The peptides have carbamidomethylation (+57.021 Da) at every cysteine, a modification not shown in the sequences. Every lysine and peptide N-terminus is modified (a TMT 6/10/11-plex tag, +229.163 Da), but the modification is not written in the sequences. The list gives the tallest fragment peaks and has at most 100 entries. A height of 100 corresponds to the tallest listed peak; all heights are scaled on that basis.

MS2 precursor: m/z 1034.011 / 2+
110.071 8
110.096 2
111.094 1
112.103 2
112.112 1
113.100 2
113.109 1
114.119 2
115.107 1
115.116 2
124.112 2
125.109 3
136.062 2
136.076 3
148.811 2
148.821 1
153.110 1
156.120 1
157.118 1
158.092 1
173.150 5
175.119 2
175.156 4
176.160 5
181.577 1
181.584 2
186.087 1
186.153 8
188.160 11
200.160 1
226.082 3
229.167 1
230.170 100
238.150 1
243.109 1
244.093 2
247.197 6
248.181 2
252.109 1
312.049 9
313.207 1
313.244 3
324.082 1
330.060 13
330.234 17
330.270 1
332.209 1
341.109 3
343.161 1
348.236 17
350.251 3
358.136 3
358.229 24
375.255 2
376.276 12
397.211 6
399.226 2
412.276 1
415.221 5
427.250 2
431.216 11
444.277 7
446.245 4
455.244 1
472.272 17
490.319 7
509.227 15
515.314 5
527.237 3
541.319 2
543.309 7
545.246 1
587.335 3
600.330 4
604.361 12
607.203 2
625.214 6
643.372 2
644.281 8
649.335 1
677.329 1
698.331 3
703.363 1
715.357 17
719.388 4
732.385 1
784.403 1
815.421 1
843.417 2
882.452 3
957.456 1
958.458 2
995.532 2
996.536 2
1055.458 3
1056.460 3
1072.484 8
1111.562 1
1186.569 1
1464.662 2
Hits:
1) QNAGDQNDLYDNNK 0.99
Modified residues: only the fixed ones
Protein match: Protein kinase domain-containing protein (PF3D7_1321100, C0H5C8)
Residues: 1138-1151
Organism: Plasmodium falciparum
Precursor neutral mass: 2066.007 Da
Ions assigned: {"376.28": "y1", "490.32": "y2", "604.36": "y3", "719.39": "y4", "882.45": "y5", "995.53": "y6", "358.23": "b1", "472.27": "b2", "543.31": "b3", "600.33": "b4", "715.36": "b5", "843.42": "b6", "957.46": "b7", "1072.48": "b8", "587.34": "y3-NH3", "455.24": "b2-NH3", "698.33": "b5-NH3", "1055.46": "b8-NH3", "330.23": "a1", "444.28": "a2", "515.31": "a3", "815.42": "a6", "243.11": "internal-NAG", "244.09": "internal-AGD", "343.16": "internal-NDL", "358.14": "internal-DQN", "136.08": "Imm-Y", "230.17": "cleaved tag", "996.54": "y6 M+1", "1056.46": "b8-NH3 M+1"}

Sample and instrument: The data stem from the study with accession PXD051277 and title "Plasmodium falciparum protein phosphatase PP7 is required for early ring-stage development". The sample originates from Plasmodium falciparum 3D7. Experimental condition: strain: 3D7 DiCre PP7-HA:loxP; material: schizonts (saponin-lysed parasite pellet); medium: RPMI 1640 with Albumax II in human erythrocytes; extract: SMOAC phosphopeptide enrichment, basic reversed-phase fractionation; tmt channels: vehicle (DMSO) vs rapamycin-induced PP7 disruption, 5 each; fraction: fraction 4. The proteins were cleaved with trypsin. Instrument: Orbitrap Eclipse; fragmentation: HCD.